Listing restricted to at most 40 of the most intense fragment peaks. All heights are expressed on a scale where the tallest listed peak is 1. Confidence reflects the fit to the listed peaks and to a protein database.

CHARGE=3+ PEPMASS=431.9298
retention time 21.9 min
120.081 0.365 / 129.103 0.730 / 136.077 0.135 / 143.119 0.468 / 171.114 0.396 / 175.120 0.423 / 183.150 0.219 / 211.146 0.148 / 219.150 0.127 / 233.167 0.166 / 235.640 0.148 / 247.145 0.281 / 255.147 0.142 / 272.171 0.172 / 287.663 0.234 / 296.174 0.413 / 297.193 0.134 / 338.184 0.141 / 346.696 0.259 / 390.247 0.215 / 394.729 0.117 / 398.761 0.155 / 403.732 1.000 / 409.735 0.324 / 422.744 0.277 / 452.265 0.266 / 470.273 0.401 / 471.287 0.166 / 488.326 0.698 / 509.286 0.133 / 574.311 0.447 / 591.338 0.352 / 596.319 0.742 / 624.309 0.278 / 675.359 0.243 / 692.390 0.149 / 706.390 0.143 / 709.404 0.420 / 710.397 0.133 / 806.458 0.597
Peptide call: none found
Observed mass: 1292.768 Da

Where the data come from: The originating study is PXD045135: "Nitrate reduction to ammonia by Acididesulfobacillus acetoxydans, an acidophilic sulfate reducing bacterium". The sample was obtained from Acididesulfobacillus acetoxydans. The sample: strain: DSM 29876; material: cells; medium: anoxic basal medium with glycerol and yeast extract; time: mid-exponential phase; treatment: nitrate as electron acceptor (20 mM nitrate). The proteins underwent trypsin digestion. MS2 spectra: HCD, acquired on Orbitrap Exploris 480.